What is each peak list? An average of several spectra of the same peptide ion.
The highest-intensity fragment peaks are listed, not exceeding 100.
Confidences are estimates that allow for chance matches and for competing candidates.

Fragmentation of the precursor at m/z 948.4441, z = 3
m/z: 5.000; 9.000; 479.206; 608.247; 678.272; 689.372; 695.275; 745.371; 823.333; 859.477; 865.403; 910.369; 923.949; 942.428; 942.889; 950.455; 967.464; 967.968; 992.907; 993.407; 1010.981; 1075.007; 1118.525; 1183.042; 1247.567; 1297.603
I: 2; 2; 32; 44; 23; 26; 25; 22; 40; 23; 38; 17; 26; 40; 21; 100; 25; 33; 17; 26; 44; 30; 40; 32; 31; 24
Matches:
1. YSVEESQSSSDRPTSDQTGISENVLK | 0.90
Molecular formula: C116H187N33O50
Bond coverage: 10 of 25
Stretches of unproven order: Y1-V3, S10-R12, P13-T18, G19-I20, S21-K26
Annotation:
689.372  y6
859.477  y8
923.949  y17(2+)
967.464  y18(2+)
1010.981  y19(2+)
1075.007  y20(2+)
1118.525  y21(2+)
1183.042  y22(2+)
1247.567  y23(2+)
479.206  b4
608.247  b5
695.275  b6
823.333  b7
910.369  b8
678.272  b12(2+)
992.907  b18(2+)
942.428  prec-H2O(3+)
967.968  y18(2+) 13C
993.407  b18(2+) 13C

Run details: The specimen is from Zea mays. The peptide ions were fragmented by CID.